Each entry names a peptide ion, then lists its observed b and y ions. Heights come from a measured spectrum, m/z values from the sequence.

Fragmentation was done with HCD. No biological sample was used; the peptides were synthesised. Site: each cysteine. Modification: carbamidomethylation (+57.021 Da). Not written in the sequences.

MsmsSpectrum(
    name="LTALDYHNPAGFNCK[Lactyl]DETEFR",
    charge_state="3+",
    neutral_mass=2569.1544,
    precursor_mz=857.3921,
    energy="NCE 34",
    peak_mz=[175.119, 215.139, 226.119, 286.176, 322.187, 399.260, 451.230, 464.730, 498.735, 514.287, 552.278, 677.350, 681.320, 796.347, 814.409, 928.452, 996.463, 1025.505, 1096.542, 1143.000, 1153.564, 1198.529, 1229.042, 1270.537, 1300.632, 1414.675, 1474.627],
    RelativeIntensity=[28, 27, 4, 10, 56, 2, 15, 4, 3, 2, 34, 1, 54, 100, 8, 45, 53, 5, 11, 3, 17, 7, 3, 3, 9, 10, 9],
    ion=["y1+", "b2+", "y3++", "b3+", "y2+", "b4+", "y3+", "b8++", "y7++", "b5+", "y4+", "b6+", "y5+", "y6+", "b7+", "b8+", "y7+", "b9+", "b10+", "y18++", "b11+", "b20++", "y20++", "y9+", "b12+", "b13+", "y11+"]
)

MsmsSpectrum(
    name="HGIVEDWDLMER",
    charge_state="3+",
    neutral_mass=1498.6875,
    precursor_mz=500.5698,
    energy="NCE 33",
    peak_mz=[175.119, 195.088, 304.162, 308.172, 407.240, 435.202, 536.283, 548.286, 651.310, 653.311, 663.313, 837.389, 849.392, 952.416, 964.419, 1065.500],
    RelativeIntensity=[43, 37, 22, 51, 43, 77, 30, 94, 73, 3, 100, 3, 10, 23, 6, 3],
    ion=["y1+", "b2+", "y2+", "b3+", "b4+", "y3+", "b5+", "y4+", "b6+", "y10++", "y5+", "b7+", "y6+", "b8+", "y7+", "b9+"]
)

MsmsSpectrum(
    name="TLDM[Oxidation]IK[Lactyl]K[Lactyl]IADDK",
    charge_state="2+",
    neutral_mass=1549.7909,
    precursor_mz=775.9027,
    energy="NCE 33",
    peak_mz=[147.113, 215.139, 262.140, 330.166, 377.167, 448.204, 477.201, 481.264, 537.806, 561.288, 590.285, 611.323, 761.404, 790.401, 961.520, 990.518, 1074.604, 1221.640, 1336.667],
    RelativeIntensity=[27, 26, 57, 38, 40, 72, 27, 4, 4, 46, 6, 3, 72, 6, 100, 6, 44, 10, 29],
    ion=["y1+", "b2+", "y2+", "b3+", "y3+", "y4+", "b4+", "y7++", "y8++", "y5+", "b5+", "y9++", "y6+", "b6+", "y7+", "b7+", "y8+", "y9+", "y10+"]
)

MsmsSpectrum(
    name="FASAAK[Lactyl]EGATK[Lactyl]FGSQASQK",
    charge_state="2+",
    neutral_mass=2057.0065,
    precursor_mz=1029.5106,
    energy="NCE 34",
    peak_mz=[147.113, 219.113, 275.171, 306.145, 362.203, 377.182, 433.241, 448.219, 648.331, 648.335, 705.353, 852.421, 1052.537, 1153.585, 1224.622, 1281.643, 1410.686, 1410.690, 1610.802, 1681.839],
    RelativeIntensity=[21, 28, 10, 31, 42, 17, 52, 20, 37, 37, 89, 92, 46, 73, 21, 100, 63, 63, 16, 14],
    ion=["y1+", "b2+", "y2+", "b3+", "y3+", "b4+", "y4+", "b5+", "y6+", "b6+", "y7+", "y8+", "y9+", "y10+", "y11+", "y12+", "y13+", "b13+", "y14+", "y15+"]
)

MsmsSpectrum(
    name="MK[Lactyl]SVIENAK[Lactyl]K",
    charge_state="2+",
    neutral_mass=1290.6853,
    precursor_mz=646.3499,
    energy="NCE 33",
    peak_mz=[147.113, 331.179, 332.164, 347.229, 418.266, 419.196, 518.264, 532.309, 580.830, 661.352, 774.436, 873.504, 960.536, 1160.652],
    RelativeIntensity=[33, 2, 38, 26, 12, 23, 4, 20, 3, 28, 37, 23, 100, 10],
    ion=["y1+", "y5++", "b2+", "y2+", "y3+", "b3+", "b4+", "y4+", "y9++", "y5+", "y6+", "y7+", "y8+", "y9+"]
)

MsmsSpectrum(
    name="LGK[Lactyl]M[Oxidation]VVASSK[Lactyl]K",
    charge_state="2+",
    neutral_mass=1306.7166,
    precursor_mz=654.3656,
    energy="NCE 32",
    peak_mz=[147.113, 171.113, 347.229, 371.229, 434.261, 469.255, 518.264, 521.293, 569.313, 592.330, 597.824, 617.333, 691.398, 716.401, 787.438, 790.467, 874.470, 937.502, 1137.618, 1194.640],
    RelativeIntensity=[22, 9, 27, 98, 29, 3, 38, 51, 38, 99, 11, 22, 100, 8, 4, 78, 1, 56, 3, 16],
    ion=["y1+", "b2+", "y2+", "b3+", "y3+", "y8++", "b4+", "y4+", "y9++", "y5+", "y10++", "b5+", "y6+", "b6+", "b7+", "y7+", "b8+", "y8+", "y9+", "y10+"]
)

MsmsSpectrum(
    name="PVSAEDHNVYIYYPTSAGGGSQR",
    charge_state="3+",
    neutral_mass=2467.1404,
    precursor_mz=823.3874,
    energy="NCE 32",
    peak_mz=[175.119, 197.128, 284.160, 303.178, 316.659, 355.198, 425.688, 447.231, 459.225, 475.222, 484.240, 504.252, 540.757, 556.754, 561.274, 613.296, 622.289, 632.311, 694.828, 719.343, 736.326, 776.359, 820.391, 850.369, 875.410, 917.444, 949.437, 954.444, 1080.507, 1083.492, 1112.501, 1136.517, 1225.585, 1243.570, 1356.654, 1388.648, 1519.718, 1551.711, 1618.786],
    RelativeIntensity=[16, 6, 2, 3, 1, 1, 19, 4, 22, 28, 3, 4, 6, 48, 20, 17, 1, 18, 4, 30, 5, 10, 21, 8, 1, 100, 19, 2, 18, 1, 29, 1, 20, 18, 1, 15, 2, 8, 1],
    ion=["y1+", "b2+", "b3+", "y2+", "y7++", "b4+", "b8++", "y4+", "y10++", "b9++", "b5+", "y5+", "y11++", "b10++", "y6+", "b11++", "y12++", "y7+", "b12++", "y8+", "b7+", "b13++", "y9+", "b8+", "b15++", "y10+", "b9+", "b17++", "y11+", "b21++", "b10+", "y21++", "b11+", "y12+", "y13+", "b12+", "y14+", "b13+", "y15+"]
)